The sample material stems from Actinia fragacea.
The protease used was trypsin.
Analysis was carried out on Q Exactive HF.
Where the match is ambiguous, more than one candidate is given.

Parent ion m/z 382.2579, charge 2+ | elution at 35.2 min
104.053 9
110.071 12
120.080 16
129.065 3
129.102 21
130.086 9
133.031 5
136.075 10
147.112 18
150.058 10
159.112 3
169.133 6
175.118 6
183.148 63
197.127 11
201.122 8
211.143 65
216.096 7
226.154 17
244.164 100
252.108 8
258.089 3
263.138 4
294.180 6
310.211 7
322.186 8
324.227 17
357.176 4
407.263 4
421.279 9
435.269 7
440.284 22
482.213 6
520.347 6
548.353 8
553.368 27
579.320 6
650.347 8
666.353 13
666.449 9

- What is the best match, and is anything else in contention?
  PIIPVPK
Confidence in the match: very high

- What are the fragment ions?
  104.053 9 none
110.071 12 none
120.080 16 none
129.065 3 none
129.102 21 y_1-H2O
130.086 9 y_1-NH3
133.031 5 none
136.075 10 none
147.112 18 y_1
150.058 10 none
159.112 3 none
169.133 6 int(PV-CO)
175.118 6 none
183.148 63 a_2
197.127 11 int(PV)
201.122 8 none
211.143 65 b_2
216.096 7 none
226.154 17 y_2-H2O
244.164 100 y_2
252.108 8 none
258.089 3 none
263.138 4 none
294.180 6 int(PVP)
310.211 7 int(IPV)
322.186 8 none
324.227 17 b_3
357.176 4 none
407.263 4 int(IPVP)
421.279 9 b_4
435.269 7 none
440.284 22 y_4
482.213 6 none
520.347 6 b_5
548.353 8 none
553.368 27 y_5
579.320 6 none
650.347 8 none
666.353 13 none
666.449 9 y_6